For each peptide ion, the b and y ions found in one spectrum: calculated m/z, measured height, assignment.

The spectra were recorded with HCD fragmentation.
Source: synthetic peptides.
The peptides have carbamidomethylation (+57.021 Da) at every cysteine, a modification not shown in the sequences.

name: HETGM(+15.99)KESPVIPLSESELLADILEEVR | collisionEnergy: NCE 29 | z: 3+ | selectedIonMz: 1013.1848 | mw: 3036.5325
175.119 / 12 "y1"; 267.109 / 23 "b2"; 274.187 / 11 "y2"; 403.230 / 15 "y3";
507.221 / 5 "b9 2+"; 532.273 / 24 "y4"; 556.756 / 31 "b10 2+"; 572.213 / 5 "b5";
613.298 / 65 "b11 2+"; 645.357 / 31 "y5"; 661.824 / 13 "b12 2+"; 718.366 / 23 "b13 2+";
758.441 / 23 "y6"; 761.882 / 11 "b14 2+"; 826.403 / 17 "b15 2+"; 869.919 / 22 "b16 2+";
873.468 / 53 "y7"; 906.983 / 60 "y16 2+"; 916.383 / 13 "b8"; 934.441 / 45 "b17 2+";
944.505 / 100 "y8"; 963.525 / 8 "y17 2+"; 990.983 / 45 "b18 2+"; 1047.525 / 27 "b19 2+";
1057.589 / 79 "y9"; 1083.043 / 13 "b20 2+"; 1112.504 / 18 "b10"; 1140.557 / 9 "b21 2+";
1170.673 / 33 "y10"; 1225.588 / 94 "b11"; 1299.715 / 21 "y11"; 1386.747 / 33 "y12";
1515.790 / 17 "y13"; 1602.822 / 21 "y14"; 1812.959 / 29 "y16"

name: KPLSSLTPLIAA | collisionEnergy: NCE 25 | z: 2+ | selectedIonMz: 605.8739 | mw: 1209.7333
161.092 / 41 "y2"; 274.176 / 8 "y3"; 339.239 / 2 "b3"; 412.747 / 10 "b8 2+";
426.271 / 2 "b4"; 469.289 / 33 "b9 2+"; 484.313 / 12 "y5"; 525.832 / 56 "b10 2+";
561.350 / 34 "b11 2+"; 585.361 / 2 "y6"; 626.387 / 4 "b6"; 727.435 / 25 "b7";
937.572 / 100 "b9"; 1050.656 / 73 "b10"

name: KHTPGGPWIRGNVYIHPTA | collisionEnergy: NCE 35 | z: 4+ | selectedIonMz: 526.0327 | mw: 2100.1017
184.108 / 2 "b3 2+"; 191.103 / 18 "y2"; 232.634 / 2 "b4 2+"; 261.145 / 1 "b5 2+";
266.161 / 22 "b2"; 288.155 / 100 "y3"; 289.656 / 9 "b6 2+"; 338.182 / 13 "b7 2+";
351.184 / 2 "y6 2+"; 367.209 / 21 "b3"; 425.214 / 14 "y4"; 434.567 / 5 "b12 3+";
464.262 / 2 "b4"; 467.590 / 3 "b13 3+"; 508.609 / 20 "y13 3+"; 521.283 / 6 "b5";
538.298 / 8 "y5"; 564.301 / 4 "y10 2+"; 578.305 / 18 "b6"; 578.974 / 5 "y16 3+";
594.325 / 1 "b11 2+"; 605.325 / 5 "b16 3+"; 620.844 / 16 "y11 2+"; 651.347 / 18 "b12 2+";
671.359 / 2 "b18 3+"; 675.357 / 3 "b7"; 700.881 / 15 "b13 2+"; 713.883 / 23 "y12 2+";
762.410 / 5 "y13 2+"; 782.413 / 15 "b14 2+"; 819.431 / 4 "y15 2+"; 838.955 / 13 "b15 2+"

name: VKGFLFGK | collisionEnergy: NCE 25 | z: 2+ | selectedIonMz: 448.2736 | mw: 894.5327
147.113 / 27 "y1"; 204.134 / 7 "y2"; 228.171 / 14 "b2"; 351.203 / 6 "y3";
398.739 / 45 "y7 2+"; 464.287 / 4 "y4"; 611.355 / 3 "y5"; 668.377 / 100 "y6";
796.472 / 10 "y7"

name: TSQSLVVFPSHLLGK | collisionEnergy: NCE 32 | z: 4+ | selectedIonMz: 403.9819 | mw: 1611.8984
147.113 / 23 "y1"; 189.087 / 18 "b2"; 204.134 / 43 "y2"; 251.154 / 12 "y7 3+";
317.146 / 36 "b3"; 317.218 / 49 "y3"; 327.700 / 13 "y6 2+"; 333.199 / 33 "y9 3+";
376.227 / 15 "y7 2+"; 404.178 / 100 "b4"; 430.302 / 45 "y4"; 449.761 / 27 "y8 2+";
517.262 / 32 "b5"; 567.361 / 14 "y5"; 616.330 / 24 "b6"; 654.393 / 34 "y6";
751.446 / 66 "y7"

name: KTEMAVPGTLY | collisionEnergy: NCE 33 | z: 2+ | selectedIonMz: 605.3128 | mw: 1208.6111
182.081 / 36 "y1"; 230.150 / 2 "b2"; 295.165 / 20 "y2"; 359.193 / 3 "b3";
379.199 / 1 "b7 2+"; 396.213 / 1 "y3"; 458.234 / 2 "b9 2+"; 490.233 / 4 "b4";
550.287 / 46 "y5"; 561.270 / 14 "b5"; 649.356 / 4 "y6"; 660.339 / 100 "b6";
757.391 / 2 "b7"; 814.413 / 12 "b8"; 915.460 / 46 "b9"; 1028.544 / 14 "b10"

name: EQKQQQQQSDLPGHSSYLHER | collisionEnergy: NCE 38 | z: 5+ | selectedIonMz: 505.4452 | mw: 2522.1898
175.119 / 37 "y1"; 221.114 / 16 "y3 2+"; 258.108 / 5 "b2"; 277.656 / 7 "y4 2+";
304.162 / 22 "y2"; 343.502 / 12 "y8 3+"; 394.860 / 47 "y10 3+"; 402.704 / 8 "y6 2+";
441.220 / 55 "y3"; 446.220 / 14 "y7 2+"; 514.262 / 8 "b4"; 514.749 / 49 "y8 2+";
543.260 / 39 "y9 2+"; 554.305 / 28 "y4"; 591.786 / 100 "y10 2+"; 648.328 / 9 "y11 2+";
713.339 / 8 "y18 3+"; 717.368 / 20 "y5"; 804.400 / 45 "y6"; 891.432 / 80 "y7";
1028.491 / 8 "y8"; 1085.512 / 15 "y9"; 1182.565 / 14 "y10"

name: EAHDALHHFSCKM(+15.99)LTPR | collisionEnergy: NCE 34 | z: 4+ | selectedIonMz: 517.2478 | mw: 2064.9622
175.119 / 43 "y1"; 272.172 / 65 "y2"; 338.146 / 12 "b3"; 373.219 / 63 "y3";
431.546 / 34 "y10 3+"; 461.236 / 18 "y7 2+"; 486.303 / 100 "y4"; 504.752 / 23 "y8 2+";
565.257 / 10 "b14 3+"; 576.948 / 17 "y14 3+"; 578.286 / 40 "y9 2+"; 622.635 / 25 "y15 3+";
633.339 / 47 "y5"; 637.294 / 37 "b6"; 646.816 / 34 "y10 2+"; 774.353 / 15 "b7"

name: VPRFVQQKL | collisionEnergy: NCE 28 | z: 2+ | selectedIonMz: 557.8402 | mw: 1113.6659
132.102 / 3 "y1"; 197.128 / 3 "b2"; 260.197 / 29 "y2"; 300.187 / 2 "b5 2+";
353.230 / 5 "b3"; 364.216 / 7 "b6 2+"; 388.255 / 6 "y3"; 428.245 / 9 "b7 2+";
459.780 / 1 "y7 2+"; 492.293 / 34 "b8 2+"; 500.298 / 9 "b4"; 508.306 / 17 "y8 2+";
516.314 / 4 "y4"; 599.366 / 26 "b5"; 615.382 / 1 "y5"; 727.425 / 64 "b6";
762.451 / 2 "y6"; 855.484 / 100 "b7"; 918.552 / 2 "y7"; 983.578 / 4 "b8";
1015.605 / 5 "y8"

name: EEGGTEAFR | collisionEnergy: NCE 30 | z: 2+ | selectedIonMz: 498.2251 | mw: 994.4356
175.119 / 19 "y1"; 259.092 / 9 "b2"; 312.161 / 4 "y5 2+"; 322.187 / 25 "y2";
393.224 / 57 "y3"; 522.267 / 54 "y4"; 623.315 / 24 "y5"; 680.336 / 18 "y6";
737.358 / 100 "y7"; 866.400 / 7 "y8"

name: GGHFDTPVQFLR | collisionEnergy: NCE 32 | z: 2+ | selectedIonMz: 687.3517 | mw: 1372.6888
175.119 / 24 "y1"; 252.109 / 100 "b3"; 399.178 / 21 "b4"; 435.271 / 6 "y3";
514.204 / 24 "b5"; 563.330 / 6 "y4"; 615.252 / 13 "b6"; 759.451 / 63 "y6";
860.499 / 64 "y7"; 975.526 / 88 "y8"; 1122.594 / 89 "y9"

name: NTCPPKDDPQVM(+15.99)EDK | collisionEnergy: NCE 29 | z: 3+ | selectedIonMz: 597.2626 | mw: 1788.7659
147.113 / 6 "y1"; 216.098 / 14 "b2"; 262.140 / 8 "y2"; 376.129 / 8 "b3";
391.182 / 3 "y3"; 431.702 / 19 "y7 2+"; 538.218 / 7 "y4"; 610.777 / 2 "y10 2+";
637.286 / 12 "y5"; 659.303 / 16 "y11 2+"; 700.303 / 1 "b12 2+"; 707.830 / 100 "y12 2+";
765.345 / 4 "y6"; 787.845 / 23 "y13 2+"; 838.369 / 2 "y14 2+"; 862.398 / 25 "y7";
928.383 / 4 "b8"; 977.424 / 1 "y8"; 1092.451 / 3 "y9"; 1153.494 / 1 "b10";
1317.599 / 5 "y11"